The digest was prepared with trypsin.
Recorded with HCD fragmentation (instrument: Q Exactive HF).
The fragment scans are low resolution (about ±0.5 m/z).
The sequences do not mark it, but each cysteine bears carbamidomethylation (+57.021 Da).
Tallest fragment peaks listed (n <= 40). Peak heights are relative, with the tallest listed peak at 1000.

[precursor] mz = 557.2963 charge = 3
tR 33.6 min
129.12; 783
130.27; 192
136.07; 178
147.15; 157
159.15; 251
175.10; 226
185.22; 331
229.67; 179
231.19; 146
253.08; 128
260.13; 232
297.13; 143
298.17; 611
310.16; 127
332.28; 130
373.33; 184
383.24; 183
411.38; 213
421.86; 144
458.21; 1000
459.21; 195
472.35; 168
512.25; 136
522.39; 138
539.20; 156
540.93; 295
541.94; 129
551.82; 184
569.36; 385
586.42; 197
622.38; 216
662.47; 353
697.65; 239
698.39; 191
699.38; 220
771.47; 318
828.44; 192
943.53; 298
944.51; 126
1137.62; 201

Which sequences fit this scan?
KFAWGHDELKPVSR (very high, 99%)

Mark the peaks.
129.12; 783 unknown
130.27; 192 unknown
136.07; 178 unknown
147.15; 157 unknown
159.15; 251 W immonium
175.10; 226 y1
185.22; 331 unknown
229.67; 179 y4^2
231.19; 146 unknown
253.08; 128 unknown
260.13; 232 unknown
297.13; 143 unknown
298.17; 611 unknown
310.16; 127 unknown
332.28; 130 unknown
373.33; 184 unknown
383.24; 183 unknown
411.38; 213 unknown
421.86; 144 b7^2
458.21; 1000 y4
459.21; 195 y4 iso1
472.35; 168 y8^2
512.25; 136 unknown
522.39; 138 unknown
539.20; 156 unknown
540.93; 295 y9^2
541.94; 129 unknown
551.82; 184 unknown
569.36; 385 y10^2
586.42; 197 y5
622.38; 216 unknown
662.47; 353 y11^2
697.65; 239 y12^2
698.39; 191 unknown
699.38; 220 y6 or a6
771.47; 318 y13^2
828.44; 192 y7
943.53; 298 y8
944.51; 126 y8 iso1
1137.62; 201 y10

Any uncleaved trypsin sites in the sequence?
1 skipped, after K1.

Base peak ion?
m/z 458.21 is assigned as y4, that is, the last 4 residues (PVSR), charge 1+.

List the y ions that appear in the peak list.
y1, y4, y5, y7, y8, y9, y10, y11, y12 and y13.